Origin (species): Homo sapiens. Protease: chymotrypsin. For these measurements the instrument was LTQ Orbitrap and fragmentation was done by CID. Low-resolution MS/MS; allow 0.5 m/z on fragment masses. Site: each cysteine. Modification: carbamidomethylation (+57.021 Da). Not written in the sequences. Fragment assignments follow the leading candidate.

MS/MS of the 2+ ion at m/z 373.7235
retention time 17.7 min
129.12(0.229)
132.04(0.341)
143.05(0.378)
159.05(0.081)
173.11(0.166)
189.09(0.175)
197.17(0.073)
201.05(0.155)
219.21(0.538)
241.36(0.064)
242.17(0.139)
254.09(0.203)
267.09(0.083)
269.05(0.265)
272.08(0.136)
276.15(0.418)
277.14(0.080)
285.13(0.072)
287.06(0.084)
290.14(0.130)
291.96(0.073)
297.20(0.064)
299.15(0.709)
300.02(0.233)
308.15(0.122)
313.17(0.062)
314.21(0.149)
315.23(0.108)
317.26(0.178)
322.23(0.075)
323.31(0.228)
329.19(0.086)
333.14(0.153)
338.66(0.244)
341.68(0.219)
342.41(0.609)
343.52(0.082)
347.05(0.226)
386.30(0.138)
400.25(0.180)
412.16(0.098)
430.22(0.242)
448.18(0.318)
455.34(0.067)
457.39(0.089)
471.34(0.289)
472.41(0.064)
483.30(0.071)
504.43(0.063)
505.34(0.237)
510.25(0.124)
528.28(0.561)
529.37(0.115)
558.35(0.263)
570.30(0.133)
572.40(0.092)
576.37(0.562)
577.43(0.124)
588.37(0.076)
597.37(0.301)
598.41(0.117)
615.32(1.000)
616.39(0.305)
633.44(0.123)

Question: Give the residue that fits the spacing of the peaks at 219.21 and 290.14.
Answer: The step is 70.93; alanine (A) has residue mass 71.04 and matches it.

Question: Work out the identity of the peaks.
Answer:
132.04  y1
201.05  y2-H2O
219.21  y2
242.17  b2
290.14  y3
317.26  y7++
329.19  b3
347.05  y4
400.25  b4
505.34  y6
510.25  b6-H2O
528.28  b6
529.37  b6 13C
615.32  b7
616.39  b7 13C
633.44  y7

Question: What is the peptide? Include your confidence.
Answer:
* LKSAGASI (85%)

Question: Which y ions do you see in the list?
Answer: y1, y2, y3, y4, y6 and y7.

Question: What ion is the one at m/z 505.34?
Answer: m/z: 505.34 | Ion: y6 | Description: the last 6 residues (SAGASI), charge 1+

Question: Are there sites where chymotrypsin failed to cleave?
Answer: Missed cleavage count: 1; located after L1.